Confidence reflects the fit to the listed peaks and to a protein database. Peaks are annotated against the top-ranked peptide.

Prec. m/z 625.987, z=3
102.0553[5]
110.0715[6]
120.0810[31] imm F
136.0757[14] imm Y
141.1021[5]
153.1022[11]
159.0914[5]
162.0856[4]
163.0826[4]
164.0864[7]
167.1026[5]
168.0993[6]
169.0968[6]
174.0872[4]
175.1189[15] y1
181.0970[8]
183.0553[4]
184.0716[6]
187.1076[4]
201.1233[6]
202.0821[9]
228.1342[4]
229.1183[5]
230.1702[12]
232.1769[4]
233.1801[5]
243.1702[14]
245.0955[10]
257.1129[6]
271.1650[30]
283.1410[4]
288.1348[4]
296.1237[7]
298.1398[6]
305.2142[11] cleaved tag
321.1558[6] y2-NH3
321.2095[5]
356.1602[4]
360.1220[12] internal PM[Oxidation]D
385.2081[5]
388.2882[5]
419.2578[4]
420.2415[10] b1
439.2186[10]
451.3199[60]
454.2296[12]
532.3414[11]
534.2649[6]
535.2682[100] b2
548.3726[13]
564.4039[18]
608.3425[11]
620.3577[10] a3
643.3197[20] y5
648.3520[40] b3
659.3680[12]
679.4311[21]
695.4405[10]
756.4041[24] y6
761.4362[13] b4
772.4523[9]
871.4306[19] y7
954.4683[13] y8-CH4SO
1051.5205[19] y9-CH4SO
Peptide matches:
  [TMTpro]-DDILPM[Oxidation]DLGTFYR (very strong)
Formula: C78[13C]7H131N17[15N]2O26S; Monoisotopic mass: 1874.9409 Da; Share of listed intensity explained: 45%; Bond coverage: 8 of 12; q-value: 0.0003; Measured neutral mass: 1874.939 Da

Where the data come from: The sample is from Homo sapiens. Sample details: strain: HEK293; material: cells; fraction: 8. For digestion, trypsin was used. MS2 spectra: HCD, acquired on Q Exactive.